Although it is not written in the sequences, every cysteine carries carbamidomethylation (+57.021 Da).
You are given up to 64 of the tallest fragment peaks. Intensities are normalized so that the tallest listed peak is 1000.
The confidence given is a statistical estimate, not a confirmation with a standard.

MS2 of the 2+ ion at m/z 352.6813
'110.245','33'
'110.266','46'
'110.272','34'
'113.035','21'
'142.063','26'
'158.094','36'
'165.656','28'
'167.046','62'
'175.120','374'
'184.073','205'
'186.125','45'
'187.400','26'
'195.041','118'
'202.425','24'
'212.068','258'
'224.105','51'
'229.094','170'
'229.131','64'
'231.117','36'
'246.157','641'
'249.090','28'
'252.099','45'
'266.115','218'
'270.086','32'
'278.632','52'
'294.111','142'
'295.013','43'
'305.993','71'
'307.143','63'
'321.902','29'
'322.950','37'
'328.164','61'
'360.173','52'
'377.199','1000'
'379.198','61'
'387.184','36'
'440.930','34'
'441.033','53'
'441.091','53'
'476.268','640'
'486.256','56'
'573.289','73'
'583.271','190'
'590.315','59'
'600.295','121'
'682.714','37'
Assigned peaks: {"y1-NH3": 158.094, "y1": 175.120, "b2-NH3": 212.068, "b2": 229.094, "y2-NH3": 229.131, "int VM": 231.117, "y2": 246.157, "b3": 328.164, "y3-NH3": 360.173, "y3": 377.199, "y4": 476.268, "y5-NH3": 573.289, "y5": 590.315}
Sequence: NNVMAR (confidence 99%)
Molecular formula: C27H49N11O9S | Calculated mass: 703.3435 Da | Precursor mass error: +6.4 ppm | Protein match: Protein FAM219A (FAM219A, Q8IW50) | Position in protein: 81-86 | Species: Homo sapiens | Neutral mass: 703.348 Da | Order not shown by the fragments: none

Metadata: Species of origin: Homo sapiens. Proteins were cut into peptides with trypsin. Fragmentation method: HCD.